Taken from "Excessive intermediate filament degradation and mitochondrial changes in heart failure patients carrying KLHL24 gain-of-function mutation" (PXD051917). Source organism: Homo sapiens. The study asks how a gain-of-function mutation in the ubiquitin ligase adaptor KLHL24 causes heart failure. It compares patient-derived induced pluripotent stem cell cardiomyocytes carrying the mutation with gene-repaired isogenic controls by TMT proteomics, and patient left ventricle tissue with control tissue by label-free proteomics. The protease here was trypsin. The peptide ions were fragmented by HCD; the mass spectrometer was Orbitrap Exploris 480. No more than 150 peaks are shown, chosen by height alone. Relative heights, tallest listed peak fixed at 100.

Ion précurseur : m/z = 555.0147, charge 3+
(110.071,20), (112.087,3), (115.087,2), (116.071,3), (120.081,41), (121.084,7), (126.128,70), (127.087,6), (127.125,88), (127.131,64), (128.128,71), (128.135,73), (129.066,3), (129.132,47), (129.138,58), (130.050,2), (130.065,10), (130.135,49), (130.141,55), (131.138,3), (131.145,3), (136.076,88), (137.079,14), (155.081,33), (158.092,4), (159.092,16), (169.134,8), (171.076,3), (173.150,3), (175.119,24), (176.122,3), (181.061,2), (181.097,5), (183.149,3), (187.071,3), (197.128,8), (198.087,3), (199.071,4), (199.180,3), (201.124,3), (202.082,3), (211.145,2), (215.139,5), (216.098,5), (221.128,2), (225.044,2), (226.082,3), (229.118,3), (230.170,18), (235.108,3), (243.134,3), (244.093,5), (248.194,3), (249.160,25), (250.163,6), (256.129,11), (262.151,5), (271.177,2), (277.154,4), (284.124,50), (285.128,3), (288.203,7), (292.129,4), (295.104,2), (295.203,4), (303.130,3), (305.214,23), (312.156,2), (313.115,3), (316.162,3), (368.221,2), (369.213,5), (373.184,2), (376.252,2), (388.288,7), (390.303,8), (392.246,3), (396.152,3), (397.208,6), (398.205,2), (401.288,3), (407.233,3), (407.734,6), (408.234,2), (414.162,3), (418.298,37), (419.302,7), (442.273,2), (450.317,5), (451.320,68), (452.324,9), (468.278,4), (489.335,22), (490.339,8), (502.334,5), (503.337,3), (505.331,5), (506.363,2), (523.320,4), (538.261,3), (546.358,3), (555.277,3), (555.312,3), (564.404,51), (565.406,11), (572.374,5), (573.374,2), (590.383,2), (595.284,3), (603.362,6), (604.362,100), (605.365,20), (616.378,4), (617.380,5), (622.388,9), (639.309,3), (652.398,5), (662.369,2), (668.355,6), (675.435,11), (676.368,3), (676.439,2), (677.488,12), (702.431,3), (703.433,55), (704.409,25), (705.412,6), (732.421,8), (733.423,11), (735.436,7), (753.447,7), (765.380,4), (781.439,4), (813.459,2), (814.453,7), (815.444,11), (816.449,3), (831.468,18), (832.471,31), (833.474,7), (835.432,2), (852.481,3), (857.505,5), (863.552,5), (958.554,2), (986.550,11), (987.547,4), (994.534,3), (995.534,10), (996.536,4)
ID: [TMTpro]-LADVPGEILK[TMTpro]
Conf.: almost certain, 99%
Modified residues: a TMTpro tag on the N-terminus and a TMTpro tag on K10 | Chemical formula: C64[13C]14H133N13[15N]4O21 | Theoretical neutral mass: 1662.0213 Da | Precursor error: +0.6 ppm | Backbone bonds with an ion: 9 of 9 | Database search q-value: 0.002 | Protein: DNA mismatch repair protein Msh3 (MSH3, P20585) | Taxon: Homo sapiens | Precursor neutral mass: 1662.022 Da | Stretches of unproven order: none
Identified fragments: b3 = 604.36 | reporter ion = 127.13 | reporter ion = 128.14 | reporter ion = 128.13 | reporter ion = 126.13 | y1 = 451.32 | reporter ion = 127.13 | reporter ion = 129.14 | b4 = 703.43 | reporter ion = 130.14 | y2 = 564.40 | int PGE = 284.12 | reporter ion = 130.14 | reporter ion = 129.13 | b1 = 418.30 | intact tag = 305.21 | b2 = 489.34 | b3 M+1 = 605.37 | y3 = 677.49 | a4 = 675.44 | b7 = 986.55 | y2 M+1 = 565.41 | y1 M+1 = 452.32 | a1 = 390.30 | b2 M+1 = 490.34 | b1 M+1 = 419.30 | int PGEI = 397.21 | b6 = 857.51 | y5 = 863.55 | b7 M+1 = 987.55 | reporter ion = 131.14 | reporter ion = 131.15 | int PGE M+1 = 285.13 | int DVP = 312.16 | a4 M+1 = 676.44 | a7 = 958.55